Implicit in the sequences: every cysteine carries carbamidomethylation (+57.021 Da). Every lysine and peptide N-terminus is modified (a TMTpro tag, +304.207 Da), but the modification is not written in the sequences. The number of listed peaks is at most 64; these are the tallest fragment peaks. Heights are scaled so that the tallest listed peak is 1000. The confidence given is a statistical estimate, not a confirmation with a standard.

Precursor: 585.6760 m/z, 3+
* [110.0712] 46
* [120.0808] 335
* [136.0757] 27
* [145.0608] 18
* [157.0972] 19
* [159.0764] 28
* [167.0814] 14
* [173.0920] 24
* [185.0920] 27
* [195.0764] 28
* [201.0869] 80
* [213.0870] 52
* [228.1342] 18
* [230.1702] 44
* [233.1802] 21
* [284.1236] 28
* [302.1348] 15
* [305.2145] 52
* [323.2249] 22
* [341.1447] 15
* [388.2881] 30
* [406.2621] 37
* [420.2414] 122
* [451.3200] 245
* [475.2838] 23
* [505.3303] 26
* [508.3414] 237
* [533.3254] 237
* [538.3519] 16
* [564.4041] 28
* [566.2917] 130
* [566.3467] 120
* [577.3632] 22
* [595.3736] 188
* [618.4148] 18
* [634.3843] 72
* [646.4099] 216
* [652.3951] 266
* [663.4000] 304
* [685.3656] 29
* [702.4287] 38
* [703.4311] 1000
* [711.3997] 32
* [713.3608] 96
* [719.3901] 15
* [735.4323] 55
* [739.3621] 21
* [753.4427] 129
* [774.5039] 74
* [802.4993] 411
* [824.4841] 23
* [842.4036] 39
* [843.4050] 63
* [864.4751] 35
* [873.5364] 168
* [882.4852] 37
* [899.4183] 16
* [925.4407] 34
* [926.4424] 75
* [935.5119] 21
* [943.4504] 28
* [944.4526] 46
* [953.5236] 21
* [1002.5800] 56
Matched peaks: 451.3200 y(1) | 508.3414 y(2) | 595.3736 y(3) | 652.3951 y(4) | 753.4427 y(5) | 882.4852 y(6) | 953.5236 y(7) | 420.2414 b(1) | 533.3254 b(2) | 646.4099 b(3) | 703.4311 b(4) | 802.4993 b(5) | 873.5364 b(6) | 1002.5800 b(7) | 577.3632 y(3)-H2O | 634.3843 y(4)-H2O | 735.4323 y(5)-H2O | 864.4751 y(6)-H2O | 935.5119 y(7)-H2O | 505.3303 a(2) | 618.4148 a(3) | 774.5039 a(5) | 145.0608 internal GS | 157.0972 internal GV | 159.0764 internal TG | 173.0920 internal AE-CO | 201.0869 internal AE | 228.1342 internal GVA | 284.1236 internal AET-H2O | 302.1348 internal AET | 305.2145 whole tag
Possible sequences:
1. DIIGVAETGSGK: 99%
PTMs: only the fixed ones | Molecular formula: C64[13C]14H133N15[15N]4O25 | Theoretical neutral mass: 1754.0071 Da | Error: -0.5 ppm | Share of listed intensity explained: 68% | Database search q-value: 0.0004 | Source protein: Probable ATP-dependent RNA helicase DDX23 (Ddx23, A6KC96) | Position in protein: 429-440 | Protein's organism: Rattus norvegicus

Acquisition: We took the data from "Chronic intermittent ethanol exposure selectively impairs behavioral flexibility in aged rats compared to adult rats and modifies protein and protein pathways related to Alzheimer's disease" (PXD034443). The sample derives from Rattus norvegicus. Cleaved with trypsin. Instrument | Q Exactive HF.